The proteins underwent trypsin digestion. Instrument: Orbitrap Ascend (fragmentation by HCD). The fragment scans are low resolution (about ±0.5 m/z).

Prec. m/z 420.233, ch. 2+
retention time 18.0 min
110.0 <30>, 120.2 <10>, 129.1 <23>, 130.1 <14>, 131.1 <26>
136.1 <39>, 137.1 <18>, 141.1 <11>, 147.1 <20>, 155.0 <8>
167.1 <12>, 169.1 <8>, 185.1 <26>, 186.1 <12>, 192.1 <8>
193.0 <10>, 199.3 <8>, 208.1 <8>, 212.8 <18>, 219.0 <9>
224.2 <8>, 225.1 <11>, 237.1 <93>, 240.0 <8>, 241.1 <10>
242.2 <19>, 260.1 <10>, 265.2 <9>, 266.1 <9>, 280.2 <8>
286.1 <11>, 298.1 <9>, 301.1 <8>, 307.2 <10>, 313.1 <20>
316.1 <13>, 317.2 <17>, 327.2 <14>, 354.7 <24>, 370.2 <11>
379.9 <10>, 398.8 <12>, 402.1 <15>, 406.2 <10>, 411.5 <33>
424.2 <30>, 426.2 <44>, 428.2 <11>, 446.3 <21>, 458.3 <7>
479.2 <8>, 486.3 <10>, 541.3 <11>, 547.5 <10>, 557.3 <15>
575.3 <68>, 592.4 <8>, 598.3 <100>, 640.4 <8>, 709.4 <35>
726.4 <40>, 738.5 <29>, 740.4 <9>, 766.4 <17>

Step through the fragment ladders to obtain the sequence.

The uncharged mass of the precursor at m/z 420.233 (2+) is 838.451 Da.

y-ion ladder, read starting at the C-terminus, from H2O plus a proton (19.018):
y ion 185.1: +166.1 = an unassigned stretch
y ion 313.1: +128.0 = possibly K/Q, or A + G
y ion 426.2: +113.1 = L/I
y ion 541.3: +115.1 = D
y ion 598.3: +57.0 = G
y ion 726.4: +128.1 = K/Q
Intact peptide (MH+) less the final y ion: 113.1 = L/I

These steps get as far as L(K/Q)GDL{128.0}{166.1}, leaving the gaps open. Mass does not tell L from I, so L stands for either.

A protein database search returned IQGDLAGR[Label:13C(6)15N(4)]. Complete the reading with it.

Gap 128.0 -> AG (128.059)
Gap 166.1 -> R[Label:13C(6)15N(4)] (166.109)
Calculated mass 838.454 Da; observed 838.451 Da.

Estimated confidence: very high
Annotation: y1 185.1, y3 313.1, y4 426.2, y5 541.3, y6 598.3, y7 726.4, y7-NH3 709.4, b2-H2O or y2-H2O 224.2, b2-NH3 or y2-NH3 225.1, y2 or b2 242.2, prec-H2O 2+ 411.5